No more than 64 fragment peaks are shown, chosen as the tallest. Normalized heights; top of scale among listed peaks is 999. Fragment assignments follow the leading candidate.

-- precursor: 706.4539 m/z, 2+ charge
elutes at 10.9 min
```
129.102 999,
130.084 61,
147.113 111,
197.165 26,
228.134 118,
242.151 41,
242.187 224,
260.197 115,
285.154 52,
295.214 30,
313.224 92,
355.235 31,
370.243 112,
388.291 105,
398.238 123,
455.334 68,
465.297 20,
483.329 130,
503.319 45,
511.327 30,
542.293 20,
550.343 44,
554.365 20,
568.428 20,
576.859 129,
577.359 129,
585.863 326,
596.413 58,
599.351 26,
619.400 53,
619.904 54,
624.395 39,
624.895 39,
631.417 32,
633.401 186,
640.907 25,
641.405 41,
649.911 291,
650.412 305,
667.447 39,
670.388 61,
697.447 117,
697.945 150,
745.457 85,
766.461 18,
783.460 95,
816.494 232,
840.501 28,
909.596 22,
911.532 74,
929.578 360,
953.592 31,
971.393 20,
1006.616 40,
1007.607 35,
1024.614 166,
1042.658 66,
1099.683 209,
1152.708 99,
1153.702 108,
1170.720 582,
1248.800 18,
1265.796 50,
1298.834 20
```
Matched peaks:
y1 147.11
y2 260.20
y3 388.29
y4 503.32
y5 631.42
y6 745.46
y7 816.49
y8 929.58
y8^2+ 465.30
y9 1042.66
y10 1099.68
y10^2+ 550.34
y11 1170.72
y11^2+ 585.86
y12^2+ 649.91
b2 242.19
b3 313.22
b4 370.24
b5 483.33
b6 596.41
b7 667.45
b9 909.60
b10 1024.61
b11 1152.71
b11^2+ 576.86
b12 1265.80
b12^2+ 633.40
y1-H2O 129.10
y1-NH3 130.08
y11-NH3 1153.70
y12-H2O^2+ 640.91
b3-H2O 295.21
b12-H2O^2+ 624.40
a5 455.33
p-H2O^2+ 697.45
p-NH3^2+ 697.95
int(AGI) 242.15
int(AGIL) 355.24
b11^2+ iso1 577.36
b12-H2O^2+ iso1 624.90
y12^2+ iso1 650.41
Leading candidate: IKAGILANKDKIK
Reliability: confident, 99%
Molecular formula: C64H118N18O17 | Precursor mass error: +0.7 ppm | Intensity explained: 86% | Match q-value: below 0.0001 | Source protein: Thioredoxin domain (Amuc_0147, B2ULU7) | Location: 297-309 | Species: Akkermansia muciniphila | Order taken from the database: none

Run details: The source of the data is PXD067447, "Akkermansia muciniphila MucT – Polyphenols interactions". The sample is from Akkermansia muciniphila ATCC BAA-835. Recorded for this sample: strain: MucT (ATCC BAA-835); material: cells; medium: basal medium; treatment: vehicle control; time: 21 h. Digestion of the proteins employed trypsin. The mass spectrometer used was Orbitrap Exploris 480, with HCD as the fragmentation method.